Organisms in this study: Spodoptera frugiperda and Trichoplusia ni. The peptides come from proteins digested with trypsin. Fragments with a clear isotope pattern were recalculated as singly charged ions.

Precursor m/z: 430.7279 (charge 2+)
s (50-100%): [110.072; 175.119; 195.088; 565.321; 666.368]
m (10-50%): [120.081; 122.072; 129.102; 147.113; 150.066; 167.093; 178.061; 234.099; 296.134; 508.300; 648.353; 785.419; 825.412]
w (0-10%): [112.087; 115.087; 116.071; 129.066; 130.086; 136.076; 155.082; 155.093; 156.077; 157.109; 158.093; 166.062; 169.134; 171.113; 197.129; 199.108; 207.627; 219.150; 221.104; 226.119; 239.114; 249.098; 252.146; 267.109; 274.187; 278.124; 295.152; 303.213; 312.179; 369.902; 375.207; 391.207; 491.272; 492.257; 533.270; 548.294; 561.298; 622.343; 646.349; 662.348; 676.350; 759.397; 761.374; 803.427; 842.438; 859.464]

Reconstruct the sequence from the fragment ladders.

The precursor appears at m/z 430.7279 with charge 2+; its neutral mass is 859.441 Da.

y series read C-terminus first; origin at water plus a proton (19.018):
y1 175.119: +156.101 = R
y2 312.179: +137.060 = H
y4 508.300: +196.121 = a gap that may be P + V (this step gives no order)
y5 565.321: +57.021 = G
y6 666.368: +101.047 = T
y7 803.427: +137.059 = H
From the last y ion up to MH+: 57.02 = G

We read the b series from the N-terminus, starting from a proton (1.007):
b2 195.088: +194.081 = a gap that may be G + H (this step gives no order)
b3 296.134: +101.046 = T

So far the sequence reads GHTG[gap 196.121]HR, with masses in place of the unread parts.

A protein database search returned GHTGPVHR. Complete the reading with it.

196.121: PV, 196.121 by calculation
Whole peptide: calculated 859.441 Da, measured 859.441.

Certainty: 0.99
Peaks accounted for: 195.088 b2, 110.072 immonium H, 666.368 y6, 175.119 y1, 565.321 y5, 167.093 a2, 648.353 y6-H2O, 508.300 y4, 785.419 y7-H2O, 296.134 b3, 295.152 y2-NH3, 158.093 y1-NH3, 278.124 b3-H2O, 312.179 y2, 197.129 PV internal, 548.294 y5-NH3, 239.114 HT internal, 112.087 immonium R-NH3, 803.427 y7, 155.082 GP internal, 391.207 GPVH internal, 221.104 HT-H2O internal, 157.109 y1-H2O, 491.272 y4-NH3, 169.134 PV-CO internal